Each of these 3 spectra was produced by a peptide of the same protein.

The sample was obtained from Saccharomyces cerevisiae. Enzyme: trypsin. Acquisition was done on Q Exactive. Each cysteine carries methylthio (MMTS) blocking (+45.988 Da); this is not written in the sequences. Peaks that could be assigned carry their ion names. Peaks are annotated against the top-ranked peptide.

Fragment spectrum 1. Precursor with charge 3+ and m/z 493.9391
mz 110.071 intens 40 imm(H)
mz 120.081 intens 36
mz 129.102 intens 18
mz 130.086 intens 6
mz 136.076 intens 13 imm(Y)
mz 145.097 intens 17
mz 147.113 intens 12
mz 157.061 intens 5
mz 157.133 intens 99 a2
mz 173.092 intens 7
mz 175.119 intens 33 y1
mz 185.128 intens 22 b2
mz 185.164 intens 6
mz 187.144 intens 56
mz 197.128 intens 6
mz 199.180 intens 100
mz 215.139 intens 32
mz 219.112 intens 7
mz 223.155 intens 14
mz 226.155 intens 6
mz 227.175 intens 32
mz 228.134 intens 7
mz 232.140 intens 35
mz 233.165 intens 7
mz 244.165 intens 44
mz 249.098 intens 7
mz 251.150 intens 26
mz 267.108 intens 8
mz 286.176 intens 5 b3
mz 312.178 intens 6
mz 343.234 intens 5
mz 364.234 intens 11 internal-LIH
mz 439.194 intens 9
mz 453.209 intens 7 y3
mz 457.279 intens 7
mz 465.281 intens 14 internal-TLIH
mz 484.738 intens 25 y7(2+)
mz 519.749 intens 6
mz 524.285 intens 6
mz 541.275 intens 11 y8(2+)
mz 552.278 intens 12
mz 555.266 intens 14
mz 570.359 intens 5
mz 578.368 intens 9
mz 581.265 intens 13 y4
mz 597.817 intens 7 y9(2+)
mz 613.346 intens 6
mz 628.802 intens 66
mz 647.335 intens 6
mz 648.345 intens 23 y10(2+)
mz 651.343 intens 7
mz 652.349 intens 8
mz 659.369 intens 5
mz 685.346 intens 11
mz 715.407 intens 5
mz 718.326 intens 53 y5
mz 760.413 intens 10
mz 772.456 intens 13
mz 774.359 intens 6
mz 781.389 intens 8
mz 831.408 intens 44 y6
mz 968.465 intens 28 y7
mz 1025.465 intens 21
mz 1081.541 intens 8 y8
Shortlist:
1. AITLIHLHQYDR (confident)

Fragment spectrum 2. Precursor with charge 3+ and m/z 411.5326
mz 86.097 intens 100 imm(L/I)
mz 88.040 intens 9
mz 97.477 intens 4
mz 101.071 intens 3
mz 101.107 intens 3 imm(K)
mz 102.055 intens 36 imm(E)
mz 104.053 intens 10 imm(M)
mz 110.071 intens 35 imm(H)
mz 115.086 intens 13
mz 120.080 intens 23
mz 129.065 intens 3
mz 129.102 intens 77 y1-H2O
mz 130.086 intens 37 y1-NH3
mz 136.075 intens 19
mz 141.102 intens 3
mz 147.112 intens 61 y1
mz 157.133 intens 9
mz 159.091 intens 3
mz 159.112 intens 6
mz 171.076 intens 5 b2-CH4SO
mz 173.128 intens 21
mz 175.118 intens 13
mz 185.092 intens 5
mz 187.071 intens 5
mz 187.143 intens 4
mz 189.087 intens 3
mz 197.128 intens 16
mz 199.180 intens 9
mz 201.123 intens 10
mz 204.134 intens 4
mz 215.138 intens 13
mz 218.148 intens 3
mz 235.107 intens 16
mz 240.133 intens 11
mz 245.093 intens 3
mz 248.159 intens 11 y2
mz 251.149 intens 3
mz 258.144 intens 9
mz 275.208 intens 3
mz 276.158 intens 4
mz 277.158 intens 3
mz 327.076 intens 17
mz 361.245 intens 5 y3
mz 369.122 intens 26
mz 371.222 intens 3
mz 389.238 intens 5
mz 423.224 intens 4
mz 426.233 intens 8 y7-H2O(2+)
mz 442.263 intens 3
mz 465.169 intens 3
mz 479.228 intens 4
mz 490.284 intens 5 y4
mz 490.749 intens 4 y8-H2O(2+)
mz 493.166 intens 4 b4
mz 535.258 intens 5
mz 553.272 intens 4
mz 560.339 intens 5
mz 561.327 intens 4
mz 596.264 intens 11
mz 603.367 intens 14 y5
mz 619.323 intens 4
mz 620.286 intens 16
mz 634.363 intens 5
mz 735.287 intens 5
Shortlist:
1. M[Oxidation]SEEHLELTK (confident)

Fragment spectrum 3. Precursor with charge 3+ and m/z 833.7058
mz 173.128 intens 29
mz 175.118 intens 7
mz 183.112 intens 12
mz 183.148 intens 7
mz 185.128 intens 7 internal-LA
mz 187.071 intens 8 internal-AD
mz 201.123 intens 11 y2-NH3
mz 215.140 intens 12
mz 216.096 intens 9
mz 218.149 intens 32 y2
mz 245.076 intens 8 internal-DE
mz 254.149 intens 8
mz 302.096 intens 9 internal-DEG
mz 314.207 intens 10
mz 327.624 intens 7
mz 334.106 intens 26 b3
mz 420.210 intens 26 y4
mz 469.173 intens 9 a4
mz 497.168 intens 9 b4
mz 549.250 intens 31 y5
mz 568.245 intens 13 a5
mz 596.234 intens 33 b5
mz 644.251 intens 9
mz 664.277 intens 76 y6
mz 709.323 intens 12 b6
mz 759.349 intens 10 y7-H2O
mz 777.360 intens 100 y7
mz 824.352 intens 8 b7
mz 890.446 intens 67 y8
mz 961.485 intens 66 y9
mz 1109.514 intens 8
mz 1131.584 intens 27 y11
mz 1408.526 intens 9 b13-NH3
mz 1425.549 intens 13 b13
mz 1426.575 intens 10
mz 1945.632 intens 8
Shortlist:
1. AM[Oxidation]DYVLDDNADEGLALLDESDAK (confident)

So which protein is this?
IML2-like protein YKR018C (YKR018C, P36114).

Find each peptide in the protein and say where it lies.
AMDYVLDDNADEGLALLDESDAK (38-60), AITLIHLHQYDR (457-468), MSEEHLELTK (587-596).

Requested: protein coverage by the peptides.
Of 725 residues, they cover 45 (6%).